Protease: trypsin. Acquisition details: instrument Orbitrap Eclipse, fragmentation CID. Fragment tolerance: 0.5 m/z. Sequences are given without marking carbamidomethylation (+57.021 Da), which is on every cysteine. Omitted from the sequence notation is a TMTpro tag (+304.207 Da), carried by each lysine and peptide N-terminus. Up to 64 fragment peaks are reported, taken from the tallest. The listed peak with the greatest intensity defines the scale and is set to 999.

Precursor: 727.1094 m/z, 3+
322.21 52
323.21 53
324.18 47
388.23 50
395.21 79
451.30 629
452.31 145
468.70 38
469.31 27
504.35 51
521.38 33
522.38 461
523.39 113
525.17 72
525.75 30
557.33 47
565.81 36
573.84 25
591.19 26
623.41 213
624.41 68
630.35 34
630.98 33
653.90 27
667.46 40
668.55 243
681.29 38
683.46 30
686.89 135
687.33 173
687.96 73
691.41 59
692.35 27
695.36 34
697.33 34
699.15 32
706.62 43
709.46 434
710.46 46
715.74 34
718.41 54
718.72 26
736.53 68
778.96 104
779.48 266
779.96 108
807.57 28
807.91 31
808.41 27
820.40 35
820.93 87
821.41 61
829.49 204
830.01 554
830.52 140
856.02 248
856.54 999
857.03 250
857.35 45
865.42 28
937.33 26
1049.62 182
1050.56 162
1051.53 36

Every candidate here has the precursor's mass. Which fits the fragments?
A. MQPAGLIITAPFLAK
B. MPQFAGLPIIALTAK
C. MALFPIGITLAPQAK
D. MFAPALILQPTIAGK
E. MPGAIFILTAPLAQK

It is B, MPQFAGLPIIALTAK.

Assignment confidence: 99%
Peak assignments: {"y1": 451.30, "y2": 522.38, "y3": 623.41, "y4": 736.53, "y5": 807.57, "b7": 1049.62, "b8++": 573.84, "b9++": 630.35, "b10++": 687.33, "b12++": 778.96, "b13++": 829.49, "y2-H2O": 504.35, "b14-H2O++": 856.02, "y1 M+1": 452.31, "y2 M+1": 523.39, "y3 M+1": 624.41}